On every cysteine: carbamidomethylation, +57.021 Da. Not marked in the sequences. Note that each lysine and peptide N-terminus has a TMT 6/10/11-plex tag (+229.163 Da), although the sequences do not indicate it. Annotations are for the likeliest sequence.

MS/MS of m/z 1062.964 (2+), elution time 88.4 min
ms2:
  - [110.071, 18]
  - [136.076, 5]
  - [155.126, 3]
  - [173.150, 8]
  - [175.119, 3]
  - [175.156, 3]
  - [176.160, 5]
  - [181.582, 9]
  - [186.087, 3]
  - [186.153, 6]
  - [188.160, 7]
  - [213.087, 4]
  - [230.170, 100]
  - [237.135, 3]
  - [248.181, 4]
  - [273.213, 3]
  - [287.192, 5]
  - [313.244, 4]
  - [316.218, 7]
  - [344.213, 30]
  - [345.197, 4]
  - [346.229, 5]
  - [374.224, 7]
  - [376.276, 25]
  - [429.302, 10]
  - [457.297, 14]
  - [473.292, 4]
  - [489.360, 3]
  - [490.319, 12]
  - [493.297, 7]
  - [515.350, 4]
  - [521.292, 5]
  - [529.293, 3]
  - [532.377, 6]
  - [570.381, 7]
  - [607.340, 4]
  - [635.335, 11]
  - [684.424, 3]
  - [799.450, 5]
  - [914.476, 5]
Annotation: 376.28 is y1, 490.32 is y2, 287.19 is b1, 374.22 is b2, 521.29 is b3, 635.34 is b4, 473.29 is y2-NH3, 346.23 is a2, 493.30 is a3, 607.34 is a4, 230.17 is tag ion
Peptide: GSFNIS(+79.97)DDDEMDNK (0.90)
PTMs: phosphorylation on S6
Chemical formula: C79[13C]8H136N19[15N]2O36PS
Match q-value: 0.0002
Species: Plasmodium falciparum

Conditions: Sample from Plasmodium falciparum 3D7. The sample: strain: 3D7 DiCre PP7-HA:loxP; material: schizonts (saponin-lysed parasite pellet); medium: RPMI 1640 with Albumax II in human erythrocytes; extract: SMOAC phosphopeptide enrichment, basic reversed-phase fractionation; tmt channels: vehicle (DMSO) vs rapamycin-induced PP7 disruption, 5 each; fraction: fraction 4. Protein cleavage by trypsin. Fragment spectra were generated by HCD and measured on Orbitrap Eclipse.